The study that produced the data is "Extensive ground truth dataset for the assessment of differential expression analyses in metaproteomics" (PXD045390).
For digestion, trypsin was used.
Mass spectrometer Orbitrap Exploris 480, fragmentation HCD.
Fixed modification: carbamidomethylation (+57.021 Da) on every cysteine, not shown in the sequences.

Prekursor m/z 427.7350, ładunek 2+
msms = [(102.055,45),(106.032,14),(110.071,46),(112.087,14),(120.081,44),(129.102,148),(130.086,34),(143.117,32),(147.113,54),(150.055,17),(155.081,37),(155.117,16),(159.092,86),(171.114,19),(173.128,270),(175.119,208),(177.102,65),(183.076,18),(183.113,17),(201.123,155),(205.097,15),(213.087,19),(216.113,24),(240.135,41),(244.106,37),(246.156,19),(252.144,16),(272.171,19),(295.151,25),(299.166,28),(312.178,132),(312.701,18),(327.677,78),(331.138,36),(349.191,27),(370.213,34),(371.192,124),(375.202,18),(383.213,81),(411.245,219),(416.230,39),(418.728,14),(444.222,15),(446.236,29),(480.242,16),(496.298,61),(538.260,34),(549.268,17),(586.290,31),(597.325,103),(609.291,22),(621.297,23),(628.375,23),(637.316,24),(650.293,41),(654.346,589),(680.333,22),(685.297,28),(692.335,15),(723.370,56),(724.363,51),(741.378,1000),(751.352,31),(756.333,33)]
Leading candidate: ISGWVHR, 0.99
Modifications: none | Chemical formula: C39H59N13O9 | Calculated mass: 853.4559 Da | Precursor mass error: -0.5 ppm | Explained intensity: 72% | Bonds covered: 6 of 6 | Precursor neutral mass: 853.455 Da | Order taken from the database: none
What each peak is: 110.071 -> immonium H, 112.087 -> immonium R-NH3, 159.092 -> immonium W, 173.128 -> a2, 175.119 -> y1, 183.113 -> b2-H2O, 201.123 -> b2, 216.113 -> internal-GW-CO, 240.135 -> b3-H2O, 244.106 -> internal-GW, 295.151 -> y2-NH3, 299.166 -> y4^2, 312.178 -> y2, 327.677 -> y5^2, 331.138 -> internal-SGW, 371.192 -> y6^2, 411.245 -> y3, 416.230 -> a4, 418.728 -> p-H2O^2, 444.222 -> b4, 597.325 -> y4, 637.316 -> y5-NH3, 654.346 -> y5, 723.370 -> y6-H2O, 741.378 -> y6